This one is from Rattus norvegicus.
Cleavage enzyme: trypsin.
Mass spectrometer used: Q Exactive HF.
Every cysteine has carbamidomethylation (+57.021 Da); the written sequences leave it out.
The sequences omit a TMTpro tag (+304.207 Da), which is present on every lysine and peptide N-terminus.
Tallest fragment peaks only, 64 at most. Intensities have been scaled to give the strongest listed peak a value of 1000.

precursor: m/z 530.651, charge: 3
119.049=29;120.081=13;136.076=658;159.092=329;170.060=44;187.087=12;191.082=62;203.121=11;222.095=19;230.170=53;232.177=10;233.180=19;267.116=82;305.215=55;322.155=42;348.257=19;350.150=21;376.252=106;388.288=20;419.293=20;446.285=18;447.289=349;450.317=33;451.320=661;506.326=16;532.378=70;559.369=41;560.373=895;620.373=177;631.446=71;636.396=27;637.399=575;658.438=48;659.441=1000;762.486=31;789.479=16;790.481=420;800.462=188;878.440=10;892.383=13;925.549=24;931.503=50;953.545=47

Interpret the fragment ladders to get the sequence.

Precursor neutral mass is 1588.931 Da (m/z 530.651, charge state 3+).

y ions read from the C-terminal end; the starting point is water plus a proton (19.018):
y1 451.320: +432.302 = K(+304.21)
y2 637.399: +186.079 = W
y3 800.462: +163.063 = Y
y4 931.503: +131.041 = M
Beyond the last y ion, up to the whole peptide (MH+): 658.44 = residues not identified by this step

Reading the b ions from the N-terminus, with a proton (1.007) as the start:
b1 376.252: +375.245 = A with the terminal +304.21
b2 447.289: +71.037 = A
b3 560.373: +113.084 = L/I
b4 659.441: +99.068 = V
b5 790.481: +131.040 = M
b6 953.545: +163.064 = Y
The gap from the last b ion to the whole peptide (MH+, less water) is 618.38, which corresponds to a gap that may be K(+304.21) + W (this step gives no order)

Match: AALVMYWK, calculated mass 1588.930 Da. These steps cannot tell L from I.

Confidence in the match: 99%
Ions assigned:
immonium Y	136.076
immonium W	159.092
intact tag	305.215
internal YW-CO	322.155
a1	348.257
internal YW	350.150
b1	376.252
a2	419.293
b2	447.289
y1	451.320
a3	532.378
b3	560.373
y2-NH3	620.373
a4	631.446
y2	637.399
b4	659.441
a5	762.486
b5	790.481
y3	800.462
a6	925.549
y4	931.503
b6	953.545